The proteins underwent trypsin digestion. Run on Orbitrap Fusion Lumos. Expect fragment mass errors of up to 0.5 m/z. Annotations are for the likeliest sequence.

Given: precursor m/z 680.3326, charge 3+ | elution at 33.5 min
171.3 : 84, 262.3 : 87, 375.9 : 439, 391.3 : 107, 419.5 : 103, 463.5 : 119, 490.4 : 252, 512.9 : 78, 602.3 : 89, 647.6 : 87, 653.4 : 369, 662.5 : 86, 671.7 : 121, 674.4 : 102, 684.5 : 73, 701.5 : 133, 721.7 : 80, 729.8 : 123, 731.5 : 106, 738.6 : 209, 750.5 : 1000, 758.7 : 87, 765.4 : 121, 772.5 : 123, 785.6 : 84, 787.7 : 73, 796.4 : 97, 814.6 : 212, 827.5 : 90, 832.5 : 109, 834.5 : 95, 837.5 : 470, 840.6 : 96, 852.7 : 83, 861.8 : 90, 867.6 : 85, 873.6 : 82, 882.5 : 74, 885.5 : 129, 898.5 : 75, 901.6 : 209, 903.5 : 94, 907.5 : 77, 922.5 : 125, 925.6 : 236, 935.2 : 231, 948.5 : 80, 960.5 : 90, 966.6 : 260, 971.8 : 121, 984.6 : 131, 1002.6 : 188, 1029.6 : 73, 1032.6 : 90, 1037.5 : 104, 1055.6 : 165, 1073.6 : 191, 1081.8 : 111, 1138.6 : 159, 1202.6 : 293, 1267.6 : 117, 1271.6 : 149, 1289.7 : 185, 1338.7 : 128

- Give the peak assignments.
  y2 +SR at 262.3 | y3 +E at 391.3 | y4 +V at 490.4 | y5 +Y at 653.4 | y6 +P at 750.5 | y6^2 at 375.9 | y7 +S at 837.5 | y7^2 at 419.5 | y8 +E at 966.6 | y9 +A at 1037.5 | y10 +T at 1138.6 | y11 +E at 1267.6 | y12 +A at 1338.7 | y13^2 +H at 738.6 | y14^2 +V at 787.7 | y15^2 +F at 861.8 | y16^2 +F at 935.2 | b2 +GL at 171.3 | b6 at 701.5 | b7 +A at 772.5 | b8 +E at 901.6 | b9 +T at 1002.6 | b10 +A at 1073.6 | b11 +E at 1202.6 | b12 +S at 1289.7 | y15-H2O^2 at 852.7 | b6-NH3 at 684.5 | b9-H2O at 984.6 | b10-H2O at 1055.6 | p-H2O^3 at 674.4

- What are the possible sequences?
  GLFFVHAETAESPYVESR
Match confidence: 99%

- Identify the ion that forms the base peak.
  At m/z 750.5 the ion is y6, which denotes the last 6 residues (PYVESR), charge 1+.

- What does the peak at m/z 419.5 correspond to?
  The ion y7^2 gives the peak at m/z 419.5; it corresponds to the last 7 residues (SPYVESR), charge 2+.